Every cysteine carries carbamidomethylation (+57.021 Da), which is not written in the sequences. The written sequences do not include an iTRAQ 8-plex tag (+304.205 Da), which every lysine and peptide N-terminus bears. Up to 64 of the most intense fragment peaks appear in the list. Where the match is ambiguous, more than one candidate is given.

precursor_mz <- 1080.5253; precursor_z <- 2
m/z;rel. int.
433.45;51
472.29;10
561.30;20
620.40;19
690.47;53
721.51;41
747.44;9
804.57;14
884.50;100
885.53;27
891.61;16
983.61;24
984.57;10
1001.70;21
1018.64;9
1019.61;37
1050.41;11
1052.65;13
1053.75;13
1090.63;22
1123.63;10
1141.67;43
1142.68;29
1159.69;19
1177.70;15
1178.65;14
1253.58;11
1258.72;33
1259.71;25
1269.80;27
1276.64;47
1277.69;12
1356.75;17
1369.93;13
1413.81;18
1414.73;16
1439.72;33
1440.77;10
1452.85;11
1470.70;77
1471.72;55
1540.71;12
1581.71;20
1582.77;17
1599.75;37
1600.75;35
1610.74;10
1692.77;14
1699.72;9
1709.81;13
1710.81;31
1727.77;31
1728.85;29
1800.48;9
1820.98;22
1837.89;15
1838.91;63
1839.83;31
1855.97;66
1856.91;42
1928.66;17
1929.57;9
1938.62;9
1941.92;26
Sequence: QQEGGSQASVYTSATEGR (prob. 99%)
Elemental formula: C81[13C]7H142N27[15N]O35
Monoisotopic mass: 2159.0398 Da
Backbone bonds with an ion: 12 of 17
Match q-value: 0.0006
Order not shown by the fragments: S13-R18
Fragment assignments:
  433.45 b1+
  561.30 b2+
  620.40 y6+
  690.47 b3+
  721.51 y7+
  747.44 b4+
  804.57 b5+
  884.50 y8+
  885.53 y8+ isotope
  891.61 b6+
  983.61 y9+
  984.57 y9+ isotope
  1001.70 b7-H2O+
  1019.61 b7+
  1052.65 y10-H2O+
  1090.63 b8+
  1123.63 y11-H2O+
  1141.67 y11+
  1142.68 y11+ isotope
  1159.69 b9-H2O+
  1177.70 b9+
  1258.72 b10-H2O+
  1269.80 y12+
  1276.64 b10+
  1277.69 b10+ isotope
  1356.75 y13+
  1413.81 y14+
  1414.73 y14+ isotope
  1439.72 b11+
  1440.77 b11+ isotope
  1452.85 y15-H2O+
  1470.70 y15+
  1471.72 y15+ isotope
  1540.71 b12+
  1581.71 y16-H2O+
  1582.77 y16-H2O+ isotope
  1599.75 y16+
  1600.75 y16+ isotope
  1610.74 b13-NH3+
  1709.81 y17-H2O+
  1727.77 y17+
  1728.85 y17+ isotope

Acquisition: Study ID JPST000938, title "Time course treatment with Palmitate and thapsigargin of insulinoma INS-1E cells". The sample under study is from Rattus rattus. Sample conditions: material: INS-1E insulinoma cells; strain: INS-1E. Digested with trypsin. The instrument was LTQ Orbitrap Velos, and the fragmentation method was CID. Fragments were measured at unit resolution, so match them within 0.5 m/z.